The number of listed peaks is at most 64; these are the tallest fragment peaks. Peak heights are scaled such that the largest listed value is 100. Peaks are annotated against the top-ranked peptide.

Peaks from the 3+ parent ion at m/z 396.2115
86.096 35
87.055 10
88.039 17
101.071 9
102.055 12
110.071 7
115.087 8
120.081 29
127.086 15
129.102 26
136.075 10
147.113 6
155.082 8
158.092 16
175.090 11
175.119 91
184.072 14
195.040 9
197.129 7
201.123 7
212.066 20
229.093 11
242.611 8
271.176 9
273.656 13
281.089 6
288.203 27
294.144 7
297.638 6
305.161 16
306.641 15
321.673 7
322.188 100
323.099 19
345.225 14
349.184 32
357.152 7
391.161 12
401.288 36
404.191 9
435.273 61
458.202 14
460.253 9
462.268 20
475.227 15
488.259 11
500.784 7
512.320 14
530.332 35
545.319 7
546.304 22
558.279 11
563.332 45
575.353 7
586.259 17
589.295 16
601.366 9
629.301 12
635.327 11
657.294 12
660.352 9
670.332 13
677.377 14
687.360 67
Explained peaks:
ion	m/z
y1 +R	175.119
y2 +L	288.203
y3 +I	401.288
y4 +E	530.332
y5 +A	601.366
y8^2+ +RDQ	500.784
b4	458.202
b5 +Q	586.259
b6 +A	657.294
y1-NH3	158.092
y2-NH3	271.176
y4-H2O	512.320
a6	629.301
Imm-L/I	86.096
Imm-D	88.039
Imm-Q	101.071
Imm-E	102.055
Possible identities: {"ADRDQAEILR": "near certain"}
Precursor mass error: +2.1 ppm | Backbone bonds with an ion: 7 of 9 | Measured neutral mass: 1185.613 Da | Order not fixed by the main ion series: A1-D2, R3-D4

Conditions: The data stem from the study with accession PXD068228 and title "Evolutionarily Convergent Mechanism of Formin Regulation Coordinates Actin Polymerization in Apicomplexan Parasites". Species sampled: Toxoplasma gondii ME49. Recorded for this sample: strain: ME49; extract: in-gel tryptic digest. Enzymatic digestion was performed using trypsin. Tandem mass spectra were obtained on Orbitrap Eclipse.